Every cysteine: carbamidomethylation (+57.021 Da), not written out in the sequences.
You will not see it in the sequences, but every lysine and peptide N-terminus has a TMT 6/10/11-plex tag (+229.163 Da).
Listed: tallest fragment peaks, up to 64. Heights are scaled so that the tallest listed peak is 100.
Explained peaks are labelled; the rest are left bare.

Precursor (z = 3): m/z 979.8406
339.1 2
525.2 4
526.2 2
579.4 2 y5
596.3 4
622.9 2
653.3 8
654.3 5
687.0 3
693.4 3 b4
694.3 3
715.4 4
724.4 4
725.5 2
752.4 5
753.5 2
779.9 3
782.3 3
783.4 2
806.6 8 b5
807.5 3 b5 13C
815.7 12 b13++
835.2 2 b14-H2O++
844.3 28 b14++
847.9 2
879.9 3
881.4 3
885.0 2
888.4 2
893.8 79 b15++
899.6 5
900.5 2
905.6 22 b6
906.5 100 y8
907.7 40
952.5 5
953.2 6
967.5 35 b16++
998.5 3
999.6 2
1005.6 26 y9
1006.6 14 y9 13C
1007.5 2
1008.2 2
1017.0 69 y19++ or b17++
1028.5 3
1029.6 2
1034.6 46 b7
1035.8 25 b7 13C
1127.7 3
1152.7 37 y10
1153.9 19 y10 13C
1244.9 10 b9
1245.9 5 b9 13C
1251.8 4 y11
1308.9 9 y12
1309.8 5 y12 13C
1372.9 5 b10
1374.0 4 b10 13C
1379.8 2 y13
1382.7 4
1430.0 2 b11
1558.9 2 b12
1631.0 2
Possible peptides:
1. VCGFLVEPIQGEAGVFVPDDGYLAR [99%]
Precursor mass error: +1.9 ppm; Backbone bonds with an ion: 14 of 24; Measured neutral mass: 2936.500 Da

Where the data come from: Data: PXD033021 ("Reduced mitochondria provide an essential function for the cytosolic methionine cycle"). Sampled organism(s): Paratrimastix pyriformis. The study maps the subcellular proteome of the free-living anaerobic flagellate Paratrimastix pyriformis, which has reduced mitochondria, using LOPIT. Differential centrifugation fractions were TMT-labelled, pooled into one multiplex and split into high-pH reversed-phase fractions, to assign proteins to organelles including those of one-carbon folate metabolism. Sample details: material: cells; tmt channels: differential centrifugation subcellular fractions (LOPIT). The enzyme used for digestion was trypsin. Which instrument and fragmentation? Orbitrap Fusion and CID. Fragment masses are of low resolution, good to about 0.5 m/z.